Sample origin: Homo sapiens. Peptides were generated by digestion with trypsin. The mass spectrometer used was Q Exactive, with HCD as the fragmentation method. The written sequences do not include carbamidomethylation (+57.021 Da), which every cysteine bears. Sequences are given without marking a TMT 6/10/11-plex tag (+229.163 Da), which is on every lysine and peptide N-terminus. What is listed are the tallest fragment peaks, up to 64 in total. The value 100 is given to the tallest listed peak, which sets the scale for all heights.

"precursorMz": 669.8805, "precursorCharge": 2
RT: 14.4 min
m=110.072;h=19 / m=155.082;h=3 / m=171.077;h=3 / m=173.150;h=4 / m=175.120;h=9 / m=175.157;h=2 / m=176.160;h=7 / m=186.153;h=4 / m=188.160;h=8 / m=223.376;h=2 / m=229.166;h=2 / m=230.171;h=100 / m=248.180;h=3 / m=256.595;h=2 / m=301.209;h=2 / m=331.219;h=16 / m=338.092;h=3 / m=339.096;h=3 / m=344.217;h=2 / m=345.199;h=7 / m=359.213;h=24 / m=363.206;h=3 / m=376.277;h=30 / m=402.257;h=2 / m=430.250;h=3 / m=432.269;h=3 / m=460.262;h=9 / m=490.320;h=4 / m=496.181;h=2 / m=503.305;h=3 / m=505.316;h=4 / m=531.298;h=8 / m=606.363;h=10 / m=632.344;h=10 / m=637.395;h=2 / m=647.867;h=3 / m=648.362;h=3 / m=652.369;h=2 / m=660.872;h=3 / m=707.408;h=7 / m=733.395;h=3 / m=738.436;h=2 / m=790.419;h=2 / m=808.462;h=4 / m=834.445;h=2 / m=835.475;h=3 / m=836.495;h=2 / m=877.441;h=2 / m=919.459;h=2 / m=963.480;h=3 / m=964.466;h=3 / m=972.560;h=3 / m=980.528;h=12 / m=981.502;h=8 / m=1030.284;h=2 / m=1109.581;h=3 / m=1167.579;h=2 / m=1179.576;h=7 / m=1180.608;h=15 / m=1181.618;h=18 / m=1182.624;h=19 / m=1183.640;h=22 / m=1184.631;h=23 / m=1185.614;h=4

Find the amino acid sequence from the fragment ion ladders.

Neutral mass 1337.746 Da (precursor m/z 669.8805, 2+).

y series, read from the C-terminus, beginning at water plus a proton (19.018):
y1 376.277: +357.259 = K(+229.16)
y2 505.316: +129.039 = E
y3 606.363: +101.047 = T
y4 707.408: +101.045 = T
y5 808.462: +101.054 = T
y7 980.528: +172.066 = possibly A + T, or D + G
Beyond the last y ion, up to the whole peptide (MH+): 358.23 = E with the terminal +229.16

b ladder from the N-terminus, baseline proton = 1.007:
b1 359.213: +358.206 = E with the terminal +229.16
b2 460.262: +101.049 = T
b3 531.298: +71.036 = A
b4 632.344: +101.046 = T
b5 733.395: +101.051 = T
b6 834.445: +101.050 = T
b7 963.480: +129.035 = E
From the last b ion up to MH+ less water: 357.26 = K(+229.16)

The matched peptide is ETATTTEK, calculated mass 1337.744 Da.

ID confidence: 99%
Assignments:
m/z 230.171: cleaved tag
m/z 331.219: a1
m/z 345.199: y4-H2O²⁺
m/z 359.213: b1
m/z 376.277: y1
m/z 432.269: a2
m/z 460.262: b2
m/z 503.305: a3
m/z 505.316: y2
m/z 531.298: b3
m/z 606.363: y3
m/z 632.344: b4
m/z 660.872: prec-H2O²⁺
m/z 707.408: y4
m/z 733.395: b5
m/z 808.462: y5
m/z 834.445: b6
m/z 963.480: b7
m/z 980.528: y7